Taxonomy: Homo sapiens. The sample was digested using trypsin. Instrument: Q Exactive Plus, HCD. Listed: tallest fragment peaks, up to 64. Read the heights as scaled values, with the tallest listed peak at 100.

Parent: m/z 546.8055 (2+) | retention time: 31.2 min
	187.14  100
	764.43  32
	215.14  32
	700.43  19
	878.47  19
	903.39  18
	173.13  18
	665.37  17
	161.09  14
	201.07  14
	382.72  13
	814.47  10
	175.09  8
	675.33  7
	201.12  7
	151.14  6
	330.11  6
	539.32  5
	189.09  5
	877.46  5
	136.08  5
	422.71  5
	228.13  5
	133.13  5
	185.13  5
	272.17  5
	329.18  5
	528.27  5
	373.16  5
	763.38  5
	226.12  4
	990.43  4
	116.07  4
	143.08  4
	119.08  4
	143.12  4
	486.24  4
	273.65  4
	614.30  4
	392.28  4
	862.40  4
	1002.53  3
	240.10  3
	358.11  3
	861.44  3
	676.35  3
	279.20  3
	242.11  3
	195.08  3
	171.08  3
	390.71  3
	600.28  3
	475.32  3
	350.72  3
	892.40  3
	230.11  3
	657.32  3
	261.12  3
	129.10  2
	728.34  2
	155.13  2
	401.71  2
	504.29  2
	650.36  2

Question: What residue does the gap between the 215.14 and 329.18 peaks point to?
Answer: Gap: 114.04 | Match: asparagine (N) | Residue mass: 114.04

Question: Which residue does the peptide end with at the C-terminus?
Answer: That is lysine (K).

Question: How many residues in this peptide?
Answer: 9 residues.

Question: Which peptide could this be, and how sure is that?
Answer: TLNPQM[Oxidation]LQK[Label:2H(4)]
Certainty: secure
Other possibilities: nothing close

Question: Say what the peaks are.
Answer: 187.14 is a2, 764.43 is y6, 215.14 is b2, 700.43 is y6-CH4SO, 878.47 is y7, 382.72 is y6²⁺, 814.47 is y7-CH4SO, 151.14 is y1, 539.32 is y4, 228.13 is int LN, 133.13 is y1-H2O, 329.18 is b3, 373.16 is int PQM[Oxidation], 226.12 is int PQ, 486.24 is int PQM[Oxidation]L, 614.30 is int PQM[Oxidation]LQ, 392.28 is y3, 279.20 is y2, 475.32 is y4-CH4SO, 350.72 is y6-CH4SO²⁺

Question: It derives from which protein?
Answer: Protein SDA1 homolog (SDAD1, Q9NVU7), residues 441 to 449.

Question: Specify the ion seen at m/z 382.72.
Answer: The annotation at m/z 382.72 is y6²⁺, which stands for the last 6 residues (PQMLQK), charge 2+.